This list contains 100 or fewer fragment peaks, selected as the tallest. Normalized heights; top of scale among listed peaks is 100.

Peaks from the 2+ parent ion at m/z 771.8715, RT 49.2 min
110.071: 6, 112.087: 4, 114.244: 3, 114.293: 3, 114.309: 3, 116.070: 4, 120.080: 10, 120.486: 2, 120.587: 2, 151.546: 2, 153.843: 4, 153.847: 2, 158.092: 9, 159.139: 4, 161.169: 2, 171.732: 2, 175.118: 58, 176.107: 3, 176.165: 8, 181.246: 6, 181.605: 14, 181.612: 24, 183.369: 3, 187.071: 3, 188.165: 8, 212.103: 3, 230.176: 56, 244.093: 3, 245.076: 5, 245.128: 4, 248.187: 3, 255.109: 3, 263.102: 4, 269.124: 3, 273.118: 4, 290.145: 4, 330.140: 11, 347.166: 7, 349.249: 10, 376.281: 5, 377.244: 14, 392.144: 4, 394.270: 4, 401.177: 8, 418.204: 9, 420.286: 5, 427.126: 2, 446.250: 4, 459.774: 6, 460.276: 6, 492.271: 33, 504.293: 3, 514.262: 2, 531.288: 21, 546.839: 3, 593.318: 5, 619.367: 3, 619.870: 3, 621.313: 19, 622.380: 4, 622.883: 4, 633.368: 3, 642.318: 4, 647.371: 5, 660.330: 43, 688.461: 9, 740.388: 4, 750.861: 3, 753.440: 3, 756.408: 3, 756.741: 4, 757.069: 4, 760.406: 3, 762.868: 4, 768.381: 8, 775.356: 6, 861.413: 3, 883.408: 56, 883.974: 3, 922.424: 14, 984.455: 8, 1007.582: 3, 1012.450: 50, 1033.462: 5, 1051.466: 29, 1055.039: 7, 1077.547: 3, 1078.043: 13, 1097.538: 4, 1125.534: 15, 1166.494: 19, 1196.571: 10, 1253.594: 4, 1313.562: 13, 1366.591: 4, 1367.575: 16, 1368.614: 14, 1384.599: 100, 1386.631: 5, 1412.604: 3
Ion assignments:
y1 +R	175.12
y2 +D	290.15
y3 +G	347.17
y4 +A	418.20
y5 +L	531.29
y6 +E	660.33
y7 +D	775.36
y8 +F	922.42
y9 +E	1051.47
y10 +D	1166.49
b2 +(tmt)-FD	492.27
b3 +E	621.31
b4 +F	768.38
b5 +D	883.41
b6 +E	1012.45
b7 +L	1125.53
b8 +A	1196.57
b9 +G	1253.59
b10 +D	1368.61
y1-NH3	158.09
y2-NH3	273.12
y3-NH3	330.14
y4-NH3	401.18
y5-NH3	514.26
y6-H2O	642.32
y9-H2O	1033.46
a3	593.32
a6	984.46
a7	1097.54
parent-H2O^2	762.87
internal AGD	244.09
internal DE	245.08
internal FD	263.10
internal DEF	392.14
immonium R-NH3	112.09
immonium F	120.08
Hits:
- (tmt)-FDEFDELAGDR - 99%
PTMs: a TMT 6/10/11-plex tag on the N-terminus
Mass error: +5.4 ppm
Matched intensity: 52%
Backbone bonds with an ion: 10 of 10
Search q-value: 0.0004
Source protein: Acetyl-coenzyme A carboxylase carboxyl transferase subunit alpha (accA, P0ABD6)
Protein positions: 83-93
Observed mass: 1541.728 Da

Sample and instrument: Origin (species): Escherichia coli. The sample: strain: DH5-alpha; material: cell lysate digest; medium: LB broth. enzyme=trypsin. How were the spectra acquired? On Orbitrap Fusion, using HCD.